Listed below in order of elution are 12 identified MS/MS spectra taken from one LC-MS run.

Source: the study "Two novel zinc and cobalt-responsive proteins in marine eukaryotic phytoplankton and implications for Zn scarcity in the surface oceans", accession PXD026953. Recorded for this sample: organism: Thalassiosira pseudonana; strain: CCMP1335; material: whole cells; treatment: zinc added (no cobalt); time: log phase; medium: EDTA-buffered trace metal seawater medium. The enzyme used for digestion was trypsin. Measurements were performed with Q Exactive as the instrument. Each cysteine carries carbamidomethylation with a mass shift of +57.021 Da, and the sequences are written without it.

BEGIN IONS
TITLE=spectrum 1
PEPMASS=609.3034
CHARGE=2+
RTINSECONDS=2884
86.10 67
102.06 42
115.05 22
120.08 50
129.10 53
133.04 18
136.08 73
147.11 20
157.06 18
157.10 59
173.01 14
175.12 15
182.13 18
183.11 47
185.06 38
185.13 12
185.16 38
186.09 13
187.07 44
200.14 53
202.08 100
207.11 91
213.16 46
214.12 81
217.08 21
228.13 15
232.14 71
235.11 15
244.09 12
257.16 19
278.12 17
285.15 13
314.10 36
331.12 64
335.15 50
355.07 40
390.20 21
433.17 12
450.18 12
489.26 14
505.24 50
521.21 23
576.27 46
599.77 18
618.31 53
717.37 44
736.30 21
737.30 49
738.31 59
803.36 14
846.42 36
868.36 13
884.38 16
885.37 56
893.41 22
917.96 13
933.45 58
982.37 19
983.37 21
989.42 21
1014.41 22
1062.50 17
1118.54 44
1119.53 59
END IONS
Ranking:
#1 VGGASEVEVNEK (confidence 99%)
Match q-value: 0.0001
Order not fixed by the main ion series: N10-E11
Fragment annotation: 102.06 = E immonium; 129.10 = a2; 147.11 = y1; 157.10 = b2; 186.09 = int GGA; 214.12 = b3; 257.16 = a4; 285.15 = b4; 390.20 = y3; 489.26 = y4; 618.31 = y5; 717.37 = y6; 846.42 = y7; 933.45 = y8; 1118.54 = y11

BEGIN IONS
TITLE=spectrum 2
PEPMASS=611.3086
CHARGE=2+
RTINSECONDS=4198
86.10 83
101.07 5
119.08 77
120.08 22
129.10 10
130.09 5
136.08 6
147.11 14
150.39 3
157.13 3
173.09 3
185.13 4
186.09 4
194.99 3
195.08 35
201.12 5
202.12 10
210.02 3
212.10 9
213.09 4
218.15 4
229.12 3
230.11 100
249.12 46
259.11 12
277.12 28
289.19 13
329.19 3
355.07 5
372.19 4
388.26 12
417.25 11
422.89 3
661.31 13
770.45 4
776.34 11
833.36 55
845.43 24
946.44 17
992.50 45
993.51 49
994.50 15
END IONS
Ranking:
#1 TQFGGDEVVAAK (confidence 99%)
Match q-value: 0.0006
Order not fixed by the main ion series: T1-Q2, G4-V8
Fragment annotation: 101.07 = Q immonium; 120.08 = F immonium; 129.10 = y1-H2O; 130.09 = y1-NH3; 147.11 = y1; 201.12 = y2-NH3; 202.12 = a2; 212.10 = b2-H2O; 213.09 = b2-NH3; 218.15 = y2; 230.11 = b2; 289.19 = y3; 388.26 = y4; 845.43 = y9; 992.50 = y10; 993.51 = y10 M+1

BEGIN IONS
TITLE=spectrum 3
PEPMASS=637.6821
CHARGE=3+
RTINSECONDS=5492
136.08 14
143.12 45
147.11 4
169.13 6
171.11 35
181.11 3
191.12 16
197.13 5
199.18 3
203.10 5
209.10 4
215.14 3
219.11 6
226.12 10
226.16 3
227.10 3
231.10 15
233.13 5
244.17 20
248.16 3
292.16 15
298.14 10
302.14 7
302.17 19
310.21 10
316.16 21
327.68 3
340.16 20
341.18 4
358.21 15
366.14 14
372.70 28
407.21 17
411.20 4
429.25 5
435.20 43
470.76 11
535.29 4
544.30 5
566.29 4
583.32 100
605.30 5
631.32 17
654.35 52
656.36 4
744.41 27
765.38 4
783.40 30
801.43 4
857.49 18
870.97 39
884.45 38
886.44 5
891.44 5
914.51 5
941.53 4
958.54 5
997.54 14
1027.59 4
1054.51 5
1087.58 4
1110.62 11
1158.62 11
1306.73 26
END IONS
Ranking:
#1 VAPEAHPVLLTEAPQNPK (confidence 99%)
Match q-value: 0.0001
Order not fixed by the main ion series: V1-A2, P3-H6, P7-V8, P14-Q15
Fragment annotation: 143.12 = a2; 147.11 = y1; 169.13 = int PV-CO; 171.11 = b2; 181.11 = int AH-CO; 197.13 = int PV; 203.10 = int TE-CO; 209.10 = int AH; 215.14 = int LT; 226.12 = int PQ; 226.16 = y2-H2O; 227.10 = int PE; 231.10 = int TE; 244.17 = y2; 292.16 = y5++; 298.14 = int APE; 302.14 = int TEA; 310.21 = int PVL; 327.68 = y6++; 340.16 = int PQN; 341.18 = y3-NH3; 358.21 = y3; 411.20 = int APQN; 435.20 = int PEAH; 566.29 = y5-NH3; 583.32 = y5; 605.30 = b6; 631.32 = int PEAHPV; 654.35 = y6; 765.38 = y7-H2O; 783.40 = y7; 801.43 = b8; 870.97 = y16++; 884.45 = y8; 914.51 = b9; 997.54 = y9; 1027.59 = b10; 1110.62 = y10; 1306.73 = y12

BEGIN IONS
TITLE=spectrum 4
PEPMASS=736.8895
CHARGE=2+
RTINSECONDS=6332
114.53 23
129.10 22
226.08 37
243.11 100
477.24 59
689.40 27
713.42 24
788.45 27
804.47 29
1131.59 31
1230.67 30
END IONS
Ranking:
#1 NQVDEVVLVGGSTR (confidence 90%)
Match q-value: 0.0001
Order not fixed by the main ion series: N1-Q2, D4-V6, L8-V9, G10-R14
Fragment annotation: 226.08 = b2-NH3; 243.11 = b2; 477.24 = y5; 689.40 = y7; 788.45 = y8; 1131.59 = y11; 1230.67 = y12

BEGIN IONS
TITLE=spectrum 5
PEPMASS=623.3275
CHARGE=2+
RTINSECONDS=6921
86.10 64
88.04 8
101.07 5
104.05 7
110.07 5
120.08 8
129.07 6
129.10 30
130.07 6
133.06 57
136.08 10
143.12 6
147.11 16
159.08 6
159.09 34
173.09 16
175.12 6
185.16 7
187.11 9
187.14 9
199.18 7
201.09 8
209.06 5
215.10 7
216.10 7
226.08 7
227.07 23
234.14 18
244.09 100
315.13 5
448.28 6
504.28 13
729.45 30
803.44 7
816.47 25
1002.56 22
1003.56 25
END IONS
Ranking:
#1 DQWSPALTISK (confidence 99%)
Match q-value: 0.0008
Order not fixed by the main ion series: D1-Q2, P5-L7, T8-I9
Fragment annotation: 86.10 = L/I immonium; 88.04 = a1; 101.07 = Q immonium; 129.10 = y1-H2O; 147.11 = y1; 159.09 = W immonium; 216.10 = a2; 226.08 = b2-H2O; 227.07 = b2-NH3; 234.14 = y2; 244.09 = b2; 448.28 = y4; 729.45 = y7; 816.47 = y8; 1002.56 = y9; 1003.56 = y9 M+1

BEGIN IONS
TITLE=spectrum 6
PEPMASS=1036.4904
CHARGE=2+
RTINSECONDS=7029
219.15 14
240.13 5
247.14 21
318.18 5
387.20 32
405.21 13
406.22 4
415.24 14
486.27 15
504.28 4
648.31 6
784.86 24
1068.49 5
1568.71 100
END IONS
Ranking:
#1 FVASVPSGASTGAYEACELR (confidence 90%)
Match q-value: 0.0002
Order not fixed by the main ion series: F1-V2, P6-T11, G12-E15, A16-R20
Fragment annotation: 219.15 = a2; 247.14 = b2; 318.18 = b3; 387.20 = b4-H2O; 405.21 = b4; 486.27 = b5-H2O; 504.28 = b5; 648.31 = y5; 784.86 = y15++; 1068.49 = y9; 1568.71 = y15

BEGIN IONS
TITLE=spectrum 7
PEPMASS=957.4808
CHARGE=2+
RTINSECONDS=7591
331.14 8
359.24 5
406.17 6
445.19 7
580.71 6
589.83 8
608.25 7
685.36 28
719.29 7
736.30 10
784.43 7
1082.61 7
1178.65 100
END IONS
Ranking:
#1 CGINYQPPTVVPGGDLAR (confidence 90%)
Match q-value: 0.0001
Order not fixed by the main ion series: C1-I3, P7-V10, P12-D15, L16-R18
Fragment annotation: 331.14 = b3; 359.24 = y3; 406.17 = int NYQ; 445.19 = b4; 589.83 = y12++; 608.25 = b5; 685.36 = y7; 719.29 = b6-NH3; 736.30 = b6; 784.43 = y8; 1178.65 = y12

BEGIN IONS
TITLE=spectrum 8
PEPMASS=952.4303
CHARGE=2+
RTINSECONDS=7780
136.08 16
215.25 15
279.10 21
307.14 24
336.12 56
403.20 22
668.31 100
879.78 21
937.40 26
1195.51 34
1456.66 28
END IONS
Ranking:
#1 YDGIFLSNGPGDPTYCK (confidence 90%)
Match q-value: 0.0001
Order not fixed by the main ion series: Y1-D2, I4-L6, S7-G9, P10-D12, P13-Y15, C16-K17
Fragment annotation: 136.08 = Y immonium; 279.10 = b2; 307.14 = y2; 336.12 = b3; 668.31 = y5; 937.40 = y8; 1195.51 = y11

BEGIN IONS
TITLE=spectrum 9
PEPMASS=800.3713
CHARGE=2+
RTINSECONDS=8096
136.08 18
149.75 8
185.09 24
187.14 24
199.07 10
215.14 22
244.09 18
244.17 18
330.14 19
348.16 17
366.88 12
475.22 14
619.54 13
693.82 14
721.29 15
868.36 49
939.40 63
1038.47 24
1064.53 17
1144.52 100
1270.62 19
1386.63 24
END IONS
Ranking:
#1 ITPSYVAFMDNGER (confidence 90%)
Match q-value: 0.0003
Order not fixed by the main ion series: I1-T2, P3-Y5, M9-D10, N11-R14
Fragment annotation: 136.08 = Y immonium; 185.09 = int PS; 187.14 = a2; 215.14 = b2; 330.14 = int PSY-H2O; 348.16 = int PSY; 475.22 = y4; 721.29 = y6; 868.36 = y7; 939.40 = y8; 1038.47 = y9

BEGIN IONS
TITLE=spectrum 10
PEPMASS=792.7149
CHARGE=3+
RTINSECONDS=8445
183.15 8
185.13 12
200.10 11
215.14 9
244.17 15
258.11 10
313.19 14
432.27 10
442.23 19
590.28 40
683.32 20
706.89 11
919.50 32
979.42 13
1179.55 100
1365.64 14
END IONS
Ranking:
#1 IAQEQGVDAVWPGWGHASENPK (confidence 90%)
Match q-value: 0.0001
Order not fixed by the main ion series: I1-A2, Q5-V10, P12-N20, P21-K22
Fragment annotation: 185.13 = b2; 200.10 = int AQ; 244.17 = y2; 258.11 = int QE; 313.19 = b3; 442.23 = b4; 590.28 = y11++; 683.32 = y12++; 1179.55 = y11; 1365.64 = y12

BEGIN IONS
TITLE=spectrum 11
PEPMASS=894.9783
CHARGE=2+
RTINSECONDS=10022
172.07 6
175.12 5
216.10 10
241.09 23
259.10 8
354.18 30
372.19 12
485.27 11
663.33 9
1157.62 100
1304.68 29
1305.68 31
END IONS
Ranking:
#1 NGSLLFPAINVNDSVTK (confidence 90%)
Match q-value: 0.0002
Order not fixed by the main ion series: N1-G2, P7-V11, N12-K17
Fragment annotation: 172.07 = b2; 241.09 = b3-H2O; 259.10 = b3; 354.18 = b4-H2O; 372.19 = b4; 485.27 = b5; 663.33 = y6; 1157.62 = y11; 1304.68 = y12; 1305.68 = y12 M+1

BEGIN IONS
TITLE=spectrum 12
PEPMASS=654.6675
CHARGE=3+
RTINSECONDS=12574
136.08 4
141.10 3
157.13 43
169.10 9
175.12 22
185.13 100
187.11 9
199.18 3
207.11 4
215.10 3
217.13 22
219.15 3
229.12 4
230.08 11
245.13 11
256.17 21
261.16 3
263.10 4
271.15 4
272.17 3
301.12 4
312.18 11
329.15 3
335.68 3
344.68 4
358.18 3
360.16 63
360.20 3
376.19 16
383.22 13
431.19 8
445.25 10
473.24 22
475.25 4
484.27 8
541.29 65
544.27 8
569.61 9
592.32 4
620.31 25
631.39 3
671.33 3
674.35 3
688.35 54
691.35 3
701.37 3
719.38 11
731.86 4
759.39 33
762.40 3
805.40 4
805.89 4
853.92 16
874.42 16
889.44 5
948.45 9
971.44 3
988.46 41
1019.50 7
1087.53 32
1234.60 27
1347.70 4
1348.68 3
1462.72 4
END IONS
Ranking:
#1 LAAPFDLFVNDAFGTAHR (confidence 99%)
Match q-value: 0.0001
Order not fixed by the main ion series: L1-A2, P4-F5
Fragment annotation: 141.10 = int AP-CO; 157.13 = a2; 169.10 = int AP; 175.12 = y1; 185.13 = b2; 217.13 = int PF-CO; 229.12 = int DL; 230.08 = int ND; 245.13 = int PF; 256.17 = b3; 261.16 = int LF; 263.10 = int FD; 271.15 = y5++; 301.12 = int NDA; 312.18 = y2; 329.15 = int VND; 335.68 = y6-H2O++; 344.68 = y6++; 360.16 = int PFD; 376.19 = int FDL; 383.22 = y3; 431.19 = int APFD; 473.24 = int PFDL; 484.27 = y4; 541.29 = y5; 544.27 = y10++; 569.61 = y15+++; 620.31 = int PFDLF; 671.33 = y6-NH3; 674.35 = y12++; 688.35 = y6; 719.38 = int PFDLFV; 731.86 = y13++; 759.39 = y7; 853.92 = y15++; 874.42 = y8; 889.44 = y16++; 971.44 = y9-NH3; 988.46 = y9; 1087.53 = y10; 1234.60 = y11; 1462.72 = y13